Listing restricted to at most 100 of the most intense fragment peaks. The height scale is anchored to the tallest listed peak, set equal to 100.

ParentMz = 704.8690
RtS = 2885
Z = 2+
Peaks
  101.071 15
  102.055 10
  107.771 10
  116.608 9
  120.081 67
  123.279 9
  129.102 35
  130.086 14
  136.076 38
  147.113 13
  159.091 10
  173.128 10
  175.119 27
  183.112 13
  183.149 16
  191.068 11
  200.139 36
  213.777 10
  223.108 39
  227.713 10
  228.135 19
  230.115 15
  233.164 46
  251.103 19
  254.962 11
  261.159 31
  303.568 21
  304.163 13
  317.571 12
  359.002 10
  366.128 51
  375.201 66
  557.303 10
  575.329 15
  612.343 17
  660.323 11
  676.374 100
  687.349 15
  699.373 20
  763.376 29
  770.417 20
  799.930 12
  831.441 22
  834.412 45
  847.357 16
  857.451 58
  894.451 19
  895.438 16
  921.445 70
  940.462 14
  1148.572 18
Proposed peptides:
  FLNLSASPSM(+15.99)AVR (0.99)
Molecular formula: C61H101N17O19S
Error: +3.8 ppm
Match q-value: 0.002
Protein: MMS19 nucleotide excision repair protein homolog (MMS19, E1BP36)
Location: 959-971
Organism: Bos taurus
Observed mass: 1407.723 Da
Assigned peaks:
921.445 y9
120.081 immonium F
375.201 b3
857.451 y9-CH4SO
233.164 a2
834.412 y8
261.159 b2
763.376 y7
175.119 y1
699.373 y7-CH4SO
770.417 y8-CH4SO
1148.572 y11
612.343 y6-CH4SO
557.303 b5-H2O

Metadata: Species sampled: Bos taurus. Conditions of this sample: strain: German Holstein; material: kidney cortex and medulla; medium: total mixed ration, 15% crude protein. The proteins were cleaved with trypsin. Instrument = Q Exactive HF.